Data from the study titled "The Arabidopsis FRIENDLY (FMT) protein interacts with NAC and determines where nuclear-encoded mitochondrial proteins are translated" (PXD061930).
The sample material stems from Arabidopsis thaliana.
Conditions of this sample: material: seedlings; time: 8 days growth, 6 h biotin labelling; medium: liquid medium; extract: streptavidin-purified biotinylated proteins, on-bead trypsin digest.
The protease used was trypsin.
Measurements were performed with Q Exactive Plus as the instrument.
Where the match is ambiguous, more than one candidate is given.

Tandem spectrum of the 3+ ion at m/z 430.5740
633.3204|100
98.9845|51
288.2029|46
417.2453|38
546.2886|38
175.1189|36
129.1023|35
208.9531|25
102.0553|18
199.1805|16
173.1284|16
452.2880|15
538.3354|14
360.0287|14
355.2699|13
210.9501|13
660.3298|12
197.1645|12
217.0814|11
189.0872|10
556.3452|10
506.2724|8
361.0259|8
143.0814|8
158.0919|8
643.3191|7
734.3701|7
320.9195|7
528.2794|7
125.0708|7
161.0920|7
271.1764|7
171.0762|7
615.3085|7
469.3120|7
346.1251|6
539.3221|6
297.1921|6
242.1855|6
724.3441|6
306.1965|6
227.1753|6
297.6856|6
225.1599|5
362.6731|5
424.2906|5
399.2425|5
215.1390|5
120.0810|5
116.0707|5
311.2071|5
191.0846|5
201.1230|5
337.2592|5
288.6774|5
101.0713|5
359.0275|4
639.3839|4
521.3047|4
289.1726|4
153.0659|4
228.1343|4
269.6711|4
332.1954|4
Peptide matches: {"KLINSTSEEIR": "very strong, 99%"}
PTMs: none; Elemental formula: C54H96N16O20; Calculated monoisotopic mass: 1288.6987 Da; Precursor error: +1.2 ppm; Share of listed intensity explained: 59%; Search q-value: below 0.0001; Observed mass: 1288.700 Da; Stretches of unproven order: K1-L2
Fragment assignments: 633.32 is y5+ | 288.20 is y2+ | 417.25 is y3+ | 546.29 is y4+ | 175.12 is y1+ | 102.06 is imm E | 199.18 is int. LI-CO | 452.29 is b4-NH3+ | 538.34 is b5-H2O+ | 355.27 is b3+ | 217.08 is int. SE | 189.09 is int. ST | 556.35 is b5+ | 158.09 is y1-NH3+ | 734.37 is y6+ | 528.28 is y4-H2O+ | 161.09 is int. ST-CO | 271.18 is y2-NH3+ | 171.08 is int. ST-H2O | 615.31 is y5-H2O+ | 469.31 is b4+ | 346.13 is int. SEE | 539.32 is b5-NH3+ | 242.19 is b2+ | 227.18 is int. LI | 225.16 is b2-NH3+ | 337.26 is b3-H2O+ | 639.38 is b6-H2O+ | 228.13 is int. IN | 269.67 is b5-H2O++